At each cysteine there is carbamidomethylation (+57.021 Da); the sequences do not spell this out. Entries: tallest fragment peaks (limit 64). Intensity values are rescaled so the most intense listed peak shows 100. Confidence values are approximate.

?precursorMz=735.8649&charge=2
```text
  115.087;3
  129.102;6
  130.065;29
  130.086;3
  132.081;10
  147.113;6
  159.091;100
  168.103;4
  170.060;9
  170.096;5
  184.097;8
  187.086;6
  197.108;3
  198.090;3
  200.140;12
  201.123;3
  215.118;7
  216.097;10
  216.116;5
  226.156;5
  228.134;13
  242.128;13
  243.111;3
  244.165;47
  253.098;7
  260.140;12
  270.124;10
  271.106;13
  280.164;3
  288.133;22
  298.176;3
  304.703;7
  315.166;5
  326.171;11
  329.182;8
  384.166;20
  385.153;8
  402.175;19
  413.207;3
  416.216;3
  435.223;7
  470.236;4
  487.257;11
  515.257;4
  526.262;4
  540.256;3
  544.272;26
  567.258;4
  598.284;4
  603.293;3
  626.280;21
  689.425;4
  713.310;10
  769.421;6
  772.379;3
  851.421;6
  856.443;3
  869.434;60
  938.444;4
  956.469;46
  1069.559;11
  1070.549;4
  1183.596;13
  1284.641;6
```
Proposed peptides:
1. WTNLSPK[+100.0160]GGGEPK: probable, 90%
Modifications: succinylation on K7 | Chemical formula: C65H99N17O22 | Monoisotopic mass: 1469.7151 Da | Cleavages seen: 10 of 12 | Source protein: Superoxide dismutase [Mn], mitochondrial (Sod2, P09671) | Taxon: Mus musculus | Cleavage: one end was not made by the enzyme | Residues whose order the peaks leave open: G9-E11
Fragment annotation: 159.091 is imm(W); 869.434 is y8; 244.165 is y2; 956.469 is y9; 544.272 is y6; 288.133 is b2; 626.280 is int. PK[+100.0160]GGGE; 384.166 is b3-18; 402.175 is b3; 1183.596 is y11; 228.134 is int. NL; 200.140 is int. NL-28; 260.140 is a2; 326.171 is int. PK[+100.0160]; 1069.559 is y10; 487.257 is y5; 216.097 is int. TN; 270.124 is b2-18; 385.153 is b3-17; 329.182 is int. TNL; 435.223 is y8^2; 129.102 is y1-18; 851.421 is y8-18; 147.113 is y1; 1284.641 is y12; 315.166 is int. NLS; 226.156 is y2-18; 515.257 is b4; 938.444 is y9-18; 526.262 is y6-18; 772.379 is y7; 413.207 is y4-17; 201.123 is int. LS; 280.164 is int. LSP-18; 298.176 is int. LSP; 416.216 is int. TNLS; 130.086 is y1-17

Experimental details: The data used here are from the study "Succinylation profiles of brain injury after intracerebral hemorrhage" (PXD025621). Sampled organism(s): Mus musculus. The sample: strain: C57BL/6; material: brain tissue; treatment: sham (saline injection); time: 3 days after surgery; extract: succinyllysine-enriched peptides. The sample was digested using trypsin. Mass spectrometer Q Exactive HF, fragmentation HCD.